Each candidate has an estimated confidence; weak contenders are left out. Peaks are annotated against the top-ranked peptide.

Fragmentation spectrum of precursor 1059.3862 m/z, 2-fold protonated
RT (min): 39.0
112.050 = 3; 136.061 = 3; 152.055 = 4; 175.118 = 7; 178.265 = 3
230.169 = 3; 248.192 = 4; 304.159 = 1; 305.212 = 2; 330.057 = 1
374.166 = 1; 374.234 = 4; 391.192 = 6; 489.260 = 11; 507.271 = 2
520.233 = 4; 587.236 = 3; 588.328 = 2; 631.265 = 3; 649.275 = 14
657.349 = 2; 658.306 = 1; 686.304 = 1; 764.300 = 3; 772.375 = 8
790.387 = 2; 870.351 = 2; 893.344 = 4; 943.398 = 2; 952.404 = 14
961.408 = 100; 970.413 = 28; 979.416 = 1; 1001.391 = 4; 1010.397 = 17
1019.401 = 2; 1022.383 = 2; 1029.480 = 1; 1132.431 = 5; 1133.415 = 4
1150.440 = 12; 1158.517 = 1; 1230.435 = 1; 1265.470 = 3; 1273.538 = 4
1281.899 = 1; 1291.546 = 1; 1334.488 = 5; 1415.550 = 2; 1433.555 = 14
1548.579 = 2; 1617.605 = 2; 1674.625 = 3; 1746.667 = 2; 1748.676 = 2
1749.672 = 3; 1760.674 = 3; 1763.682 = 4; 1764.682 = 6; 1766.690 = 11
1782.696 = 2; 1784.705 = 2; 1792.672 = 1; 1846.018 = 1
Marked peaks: y1 +R 175.118, y2 +E 304.159, y3 +S 391.192, y4 +E 520.233, y5 +E 649.275, y6 +D 764.300, y7 +E 893.344, y8 +E 1022.383, y9 +Q 1150.440, y10 +D 1265.470, b2 +(tmtpro)-S(ph)D 587.236, b3 +V 686.304, y3-17 374.166, y5-18 631.265, y9-18 1132.431, y9-17 1133.415, y11-98 1334.488, y12-98 1433.555, y13-98 1548.579, b2-98 489.260, b3-98 588.328, b5-98 870.351, a3 658.306, prec-98^2 1010.397, intact tag 305.212
Putative IDs:
  (tmtpro)-S(ph)DVS(ph)DQEEDEESER [very strong, 99%]
Chemical formula: C70[13C]7H123N19[15N]2O44P2; Calculated monoisotopic mass: 2116.7684 Da; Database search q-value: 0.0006; Neutral mass: 2116.758 Da; Stretches of unproven order: S1-D2

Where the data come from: Recorded for this sample: fraction: 1. Digested with trypsin. Precursors were fragmented using HCD.